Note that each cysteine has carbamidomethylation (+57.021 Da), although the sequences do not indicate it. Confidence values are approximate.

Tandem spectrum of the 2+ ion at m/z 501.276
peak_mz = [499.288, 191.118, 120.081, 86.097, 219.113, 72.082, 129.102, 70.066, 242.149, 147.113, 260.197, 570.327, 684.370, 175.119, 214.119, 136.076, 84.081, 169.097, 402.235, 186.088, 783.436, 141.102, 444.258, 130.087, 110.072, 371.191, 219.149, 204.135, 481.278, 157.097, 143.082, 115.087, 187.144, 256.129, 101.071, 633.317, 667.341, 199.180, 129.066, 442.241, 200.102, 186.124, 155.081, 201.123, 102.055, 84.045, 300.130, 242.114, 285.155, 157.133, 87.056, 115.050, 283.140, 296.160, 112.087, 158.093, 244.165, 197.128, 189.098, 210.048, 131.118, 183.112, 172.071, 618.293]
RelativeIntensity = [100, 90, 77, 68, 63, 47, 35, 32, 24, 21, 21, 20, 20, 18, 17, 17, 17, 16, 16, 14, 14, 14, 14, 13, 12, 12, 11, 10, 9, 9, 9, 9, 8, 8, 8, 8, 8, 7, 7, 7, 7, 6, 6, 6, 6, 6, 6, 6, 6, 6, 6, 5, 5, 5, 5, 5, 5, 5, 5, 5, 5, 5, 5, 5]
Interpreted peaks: 147.113 = y1+ +K, 204.135 = y2+ +G, 402.235 = y4+ +PT, 499.288 = y5+ +P, 570.327 = y6+ +A, 684.370 = y7+ +N, 783.436 = y8+ +V, 219.113 = b2+ +AF, 129.102 = y1-H2O+, 130.087 = y1-NH3+, 186.124 = y2-H2O+, 481.278 = y5-H2O+, 667.341 = y7-NH3+, 191.118 = a2+, 141.102 = internal-AP-CO, 158.093 = internal-NA-CO, 169.097 = internal-AP, 186.088 = internal-NA, 214.119 = internal-VN, 256.129 = internal-PTG, 283.140 = internal-NAP, 285.155 = internal-VNA, 296.160 = internal-PPT, 70.066 = imm P, 72.082 = imm V, 84.081 = imm K-NH3, 87.056 = imm N, 120.081 = imm F
Best hit: AFVNAPPTGK
Probability correct: 0.99
Mods: none
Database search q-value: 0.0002
Protein: RNA-binding protein RO60 (rop-1, Q27274)
Neutral mass: 1000.537 Da

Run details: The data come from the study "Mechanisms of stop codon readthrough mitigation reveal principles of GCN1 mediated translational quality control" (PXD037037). The study's record names Caenorhabditis elegans and Homo sapiens. The proteins underwent trypsin digestion. The instrument in this experiment was Q Exactive HF; ions were fragmented by HCD.